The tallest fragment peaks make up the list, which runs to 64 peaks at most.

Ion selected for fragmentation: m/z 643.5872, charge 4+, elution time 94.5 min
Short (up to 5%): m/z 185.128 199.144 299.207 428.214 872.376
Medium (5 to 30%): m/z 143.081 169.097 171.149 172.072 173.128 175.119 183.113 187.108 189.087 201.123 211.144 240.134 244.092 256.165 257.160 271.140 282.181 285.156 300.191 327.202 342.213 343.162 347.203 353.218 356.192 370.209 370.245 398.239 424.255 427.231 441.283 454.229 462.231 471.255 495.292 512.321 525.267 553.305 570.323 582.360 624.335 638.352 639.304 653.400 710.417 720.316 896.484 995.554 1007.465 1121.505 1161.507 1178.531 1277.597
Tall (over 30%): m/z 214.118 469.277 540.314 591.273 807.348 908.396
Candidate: AAAALAALGGEVVTVVGNVTSEEDTAR (0.99)
Elemental formula: C108H183N31O41; Theoretical neutral mass: 2570.3188 Da; Source protein: Ketoreductase domain-containing protein (THSYN_19515, A0A2K8UBJ6); Residues: 46-72; Species: Candidatus Thiodictyon; Precursor neutral mass: 2570.320 Da
Peak annotations:
y8 908.396
y7 807.348
b7 540.314
y5 591.273
b3 214.118
b6 469.277
y3 347.203
b5 398.239
b4 285.156
y11 1178.531
y6 720.316
VGN internal 271.140
b2 143.081
VT internal 201.123
VVT-H2O internal 282.181
y4 462.231
AAAL internal 327.202
VT-CO internal 173.128
b8 653.400
y9 1007.465
b11 896.484
y12 1277.597
AAL internal 256.165
GN internal 172.072
VV-CO internal 171.149
VVGN internal 370.209
y1 175.119
a5 370.245
GGE internal 244.092
GGEV internal 343.162
b12 995.554
VVT internal 300.191
a4 257.160
y10 1121.505
TS internal 189.087
y11-NH3 1161.507
VT-H2O internal 183.113
a6 441.283
a7 512.321
y12^2 639.304
b9 710.417
AL internal 185.128
VV internal 199.144

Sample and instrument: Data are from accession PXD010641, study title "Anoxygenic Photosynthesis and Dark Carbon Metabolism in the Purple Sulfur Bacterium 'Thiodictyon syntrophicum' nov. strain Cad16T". The sample is from Candidatus Thiodictyon syntrophicum str. Cad16. Purple sulfur bacterium str. Cad16T cultures were incubated in dialysis bags in the Lake Cadagno chemocline for three months. Samples were taken during day (light) and night (dark) to compare the proteome by label-free quantitative proteomics. Cell pellets lysed in sodium deoxycholate, sonicated, digested with iST kit; nanoLC C18 column, Q Exactive DDA, label-free quantification with MaxQuant. Experimental condition: strain: Cad16T; genome: GCA_002813775.1; material: cells from in situ dialysis bag culture; medium: autotrophic Pfennig's medium II; setting: Lake Cadagno chemocline, in situ. The peptides come from proteins digested with trypsin. The instrument in this experiment was Q Exactive; ions were fragmented by HCD.